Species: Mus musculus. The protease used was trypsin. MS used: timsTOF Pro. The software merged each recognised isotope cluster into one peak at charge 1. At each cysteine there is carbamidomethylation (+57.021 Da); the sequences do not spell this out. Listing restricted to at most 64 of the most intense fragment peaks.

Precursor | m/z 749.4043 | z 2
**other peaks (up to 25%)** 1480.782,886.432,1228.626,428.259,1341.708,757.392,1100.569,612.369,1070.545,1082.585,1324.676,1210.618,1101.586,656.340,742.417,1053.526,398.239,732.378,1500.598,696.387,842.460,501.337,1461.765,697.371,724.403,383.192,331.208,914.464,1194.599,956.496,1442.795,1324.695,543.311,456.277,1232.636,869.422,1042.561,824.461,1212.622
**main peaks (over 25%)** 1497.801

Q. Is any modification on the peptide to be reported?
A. Yes, the peptide carries hydroxyisobutyrylation on K5.

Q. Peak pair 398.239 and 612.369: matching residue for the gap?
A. The step is 214.130; lysine (K) with hydroxyisobutyrylation has residue mass 214.132 and matches it.

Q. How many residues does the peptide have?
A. It contains 13 residues.

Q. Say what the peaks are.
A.
* 331.208 = y3 +GVR
* 428.259 = y4 +P
* 656.340 = y6 +NN
* 757.392 = y7 +T
* 886.432 = y8 +E
* 1100.569 = y9 +K[hydroxyisobutyryl]
* 1228.626 = y10 +Q
* 1341.708 = y11 +L
* 398.239 = b4
* 612.369 = b5 +K[hydroxyisobutyryl]
* 842.460 = b7 +ET
* 956.496 = b8 +N
* 1070.545 = b9 +N
* 1210.618 = y10-H2O
* 1053.526 = b9-NH3
* 1497.801 = parent
* 456.277 = internal LQK[hydroxyisobutyryl]

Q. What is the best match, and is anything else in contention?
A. GVLQK[hydroxyisobutyryl]ETNNPGVR (prob. 90%)